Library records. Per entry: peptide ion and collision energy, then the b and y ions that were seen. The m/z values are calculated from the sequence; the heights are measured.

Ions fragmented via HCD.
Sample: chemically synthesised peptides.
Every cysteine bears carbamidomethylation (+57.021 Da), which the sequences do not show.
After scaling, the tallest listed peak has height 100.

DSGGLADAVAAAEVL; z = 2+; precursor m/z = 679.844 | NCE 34
[132.102, 71] (y1)
[203.066, 23] (b2)
[231.170, 100] (y2)
[260.088, 5] (b3)
[317.109, 67] (b4)
[430.193, 44] (b5)
[501.230, 30] (b6)
[616.257, 17] (b7)
[687.294, 51] (b8)
[786.363, 56] (b9)
[857.400, 56] (b10)
[928.437, 41] (b11)
[999.474, 22] (b12)
[1042.578, 6] (y11)
[1128.517, 8] (b13)

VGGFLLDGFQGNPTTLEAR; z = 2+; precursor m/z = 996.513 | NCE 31
[157.097, 3] (b2)
[175.119, 17] (y1)
[214.119, 15] (b3)
[246.156, 36] (y2)
[361.187, 27] (b4)
[375.199, 92] (y3)
[474.271, 30] (b5)
[488.283, 53] (y4)
[587.355, 11] (b6)
[589.330, 17] (y5)
[690.378, 8] (y6)
[702.382, 13] (b7)
[759.404, 4] (b8)
[759.881, 3] (y14(2+))
[787.431, 100] (y7)
[816.423, 4] (y15(2+))
[901.474, 19] (y8)
[906.472, 7] (b9)
[958.495, 81] (y9)
[1034.531, 4] (b10)
[1086.554, 53] (y10)
[1205.595, 6] (b12)
[1233.622, 22] (y11)
[1290.644, 74] (y12)
[1405.671, 99] (y13)
[1518.755, 47] (y14)
[1631.839, 10] (y15)

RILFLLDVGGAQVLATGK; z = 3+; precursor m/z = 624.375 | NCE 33
[147.113, 5] (y1)
[204.134, 10] (y2)
[245.155, 1] (y5(2+))
[270.192, 1] (b2)
[305.182, 17] (y3)
[322.218, 2] (b5(2+))
[358.719, 1] (y7(2+))
[376.219, 19] (y4)
[378.760, 4] (b6(2+))
[383.277, 6] (b3)
[394.237, 1] (y8(2+))
[436.274, 6] (b7(2+))
[451.259, 1] (y10(2+))
[485.808, 3] (b8(2+))
[489.303, 21] (y5)
[500.793, 3] (y11(2+))
[514.319, 3] (b9(2+))
[530.345, 24] (b4)
[542.829, 4] (b10(2+))
[578.348, 2] (b11(2+))
[588.372, 20] (y6)
[642.377, 1] (b12(2+))
[643.429, 53] (b5)
[691.911, 2] (b13(2+))
[716.430, 13] (y7)
[756.513, 19] (b6)
[787.467, 7] (y8)
[844.489, 19] (y9)
[871.540, 100] (b7)
[901.510, 57] (y10)
[970.608, 9] (b8)
[1000.579, 6] (y11)
[1027.630, 6] (b9)
[1084.651, 6] (b10)
[1115.605, 7] (y12)
[1155.688, 3] (b11)
[1228.690, 1] (y13)
[1283.747, 3] (b12)

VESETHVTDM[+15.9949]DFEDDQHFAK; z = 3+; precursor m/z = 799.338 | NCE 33
[147.113, 31] (y1)
[183.113, 15] (y3(2+))
[218.150, 29] (y2)
[229.118, 100] (b2)
[316.150, 7] (b3)
[365.218, 54] (y3)
[373.185, 4] (y6(2+))
[430.698, 6] (y7(2+))
[495.220, 15] (y8(2+))
[502.277, 34] (y4)
[568.754, 16] (y9(2+))
[630.336, 28] (y5)
[630.756, 13] (b11(2+))
[683.299, 36] (b6)
[745.363, 31] (y6)
[782.368, 28] (b7)
[860.390, 73] (y7)
[925.886, 14] (y15(2+))
[976.410, 18] (y16(2+))
[989.432, 75] (y8)
[998.443, 21] (b9)
[1084.447, 24] (y18(2+))
[1136.501, 30] (y9)
[1251.528, 21] (y10)
[1260.505, 29] (b11)

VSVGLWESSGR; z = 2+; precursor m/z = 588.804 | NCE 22
[175.119, 1] (y1)
[187.108, 18] (b2)
[232.140, 4] (y2)
[286.176, 3] (b3)
[319.172, 6] (y3)
[343.198, 12] (b4)
[361.167, 1] (y6(2+))
[406.204, 19] (y4)
[417.709, 2] (y7(2+))
[446.220, 1] (y8(2+))
[456.282, 24] (b5)
[495.754, 63] (y9(2+))
[535.247, 38] (y5)
[539.270, 16] (y10(2+))
[642.361, 8] (b6)
[721.326, 100] (y6)
[771.404, 5] (b7)
[834.410, 19] (y7)
[858.436, 2] (b8)
[891.432, 80] (y8)
[990.500, 26] (y9)
[1077.532, 10] (y10)

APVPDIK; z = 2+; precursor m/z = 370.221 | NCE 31
[147.113, 28] (y1)
[169.097, 39] (b2)
[236.642, 2] (y4(2+))
[260.197, 75] (y2)
[268.166, 9] (b3)
[334.703, 25] (y6(2+))
[375.224, 6] (y3)
[472.277, 100] (y4)
[480.245, 3] (b5)
[571.345, 27] (y5)
[668.398, 11] (y6)

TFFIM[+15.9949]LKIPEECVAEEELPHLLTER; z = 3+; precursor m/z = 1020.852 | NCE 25
[175.119, 6] (y1)
[249.123, 9] (b2)
[304.162, 3] (y2)
[384.722, 6] (y6(2+))
[396.192, 11] (b3)
[405.209, 13] (y3)
[433.248, 28] (y7(2+))
[489.790, 7] (y8(2+))
[509.276, 4] (b4)
[518.293, 11] (y4)
[554.311, 4] (y9(2+))
[554.317, 4] (b9(2+))
[618.833, 10] (y10(2+))
[618.839, 10] (b10(2+))
[631.377, 8] (y5)
[656.311, 6] (b5)
[683.354, 4] (y11(2+))
[683.360, 4] (b11(2+))
[718.873, 10] (y12(2+))
[763.375, 10] (b12(2+))
[769.395, 10] (b6)
[812.909, 5] (b13(2+))
[848.422, 14] (y14(2+))
[848.428, 14] (b14(2+))
[865.489, 100] (y7)
[897.490, 7] (b7)
[912.943, 7] (y15(2+))
[912.949, 7] (b15(2+))
[977.465, 11] (y16(2+))
[977.470, 11] (b16(2+))
[978.573, 15] (y8)
[1010.574, 33] (b8)
[1025.991, 51] (y17(2+))
[1041.992, 14] (b17(2+))
[1082.533, 18] (y18(2+))
[1107.616, 19] (y9)
[1107.627, 19] (b9)
[1146.581, 14] (y19(2+))
[1203.123, 11] (y20(2+))
[1215.590, 4] (b20(2+))
[1236.658, 20] (y10)
[1236.670, 20] (b10)
[1272.132, 5] (b21(2+))
[1276.640, 15] (y21(2+))
[1328.674, 4] (b22(2+))
[1333.182, 9] (y22(2+))
[1365.701, 21] (y11)
[1365.712, 21] (b11)
[1406.717, 5] (y23(2+))
[1436.738, 17] (y12)
[1443.719, 4] (b24(2+))
[1525.743, 3] (b12)
[1624.811, 6] (b13)
[1695.837, 4] (y14)
[1695.849, 4] (b14)